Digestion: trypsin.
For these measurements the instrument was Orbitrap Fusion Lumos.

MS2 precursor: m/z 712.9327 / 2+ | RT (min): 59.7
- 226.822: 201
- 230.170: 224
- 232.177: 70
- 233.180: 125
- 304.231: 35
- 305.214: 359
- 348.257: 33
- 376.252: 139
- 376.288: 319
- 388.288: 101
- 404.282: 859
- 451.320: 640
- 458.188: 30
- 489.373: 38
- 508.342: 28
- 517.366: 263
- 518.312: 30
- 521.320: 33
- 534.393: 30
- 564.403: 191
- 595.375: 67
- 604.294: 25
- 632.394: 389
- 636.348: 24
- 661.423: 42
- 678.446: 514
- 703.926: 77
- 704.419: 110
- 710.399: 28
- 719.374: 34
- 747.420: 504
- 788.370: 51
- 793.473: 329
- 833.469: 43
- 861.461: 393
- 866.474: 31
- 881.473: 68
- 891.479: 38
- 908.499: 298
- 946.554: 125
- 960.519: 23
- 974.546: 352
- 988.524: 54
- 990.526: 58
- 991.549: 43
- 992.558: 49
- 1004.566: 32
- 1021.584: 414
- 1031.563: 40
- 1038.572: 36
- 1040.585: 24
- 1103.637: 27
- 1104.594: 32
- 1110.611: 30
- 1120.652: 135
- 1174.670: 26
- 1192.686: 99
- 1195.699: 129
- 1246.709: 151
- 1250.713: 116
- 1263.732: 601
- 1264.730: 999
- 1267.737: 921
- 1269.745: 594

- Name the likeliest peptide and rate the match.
  [TMTpro]-VIDDNLK[TMTpro], probability 99%

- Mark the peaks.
  tag ion (305.21), a1 (376.29), b1 (404.28), y1 (451.32), internal-IDDN (458.19), a2 (489.37), b2 (517.37), y2 (564.40), b3 (632.39), y3-17 (661.42), y3 (678.45), prec-18^2+ (703.93), prec-17^2+ (704.42), b4 (747.42), y4 (793.47), a5 (833.47), b5 (861.46), y5-17 (891.48), y5 (908.50), a6 (946.55), b6 (974.55), y6-17 (1004.57), y6 (1021.58)

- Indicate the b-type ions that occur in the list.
  b1, b2, b3, b4, b5 and b6.

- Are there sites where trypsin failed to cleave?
  No missed cleavages.

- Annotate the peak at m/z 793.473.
  m/z 793.473, ion y4, the last 4 residues (DNLK), charge 1+.